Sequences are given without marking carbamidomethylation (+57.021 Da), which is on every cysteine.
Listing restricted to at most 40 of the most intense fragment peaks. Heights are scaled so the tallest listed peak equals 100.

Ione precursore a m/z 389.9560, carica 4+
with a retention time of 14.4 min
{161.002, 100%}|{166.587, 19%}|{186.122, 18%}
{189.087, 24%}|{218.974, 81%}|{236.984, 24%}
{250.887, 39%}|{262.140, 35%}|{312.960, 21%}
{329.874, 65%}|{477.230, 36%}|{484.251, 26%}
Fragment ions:
477.230,y4
262.140,y2
484.251,b9(2+)
189.087,b2
Suggested sequence: STGKQNHITITNDK
Probability: 0.90
Close rivals: none found
Formula: C64H109N21O24
Monoisotopic mass: 1555.7954 Da
Explained intensity: 25%
Cleavages seen: 4 of 13
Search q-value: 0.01
Neutral mass: 1555.795 Da
Order not shown by the fragments: S1-T2, G3-T9, T11-N12, D13-K14

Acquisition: Experimental condition: organism: Plasmodium falciparum. The proteins had been digested by trypsin. Note that fragmentation was by HCD.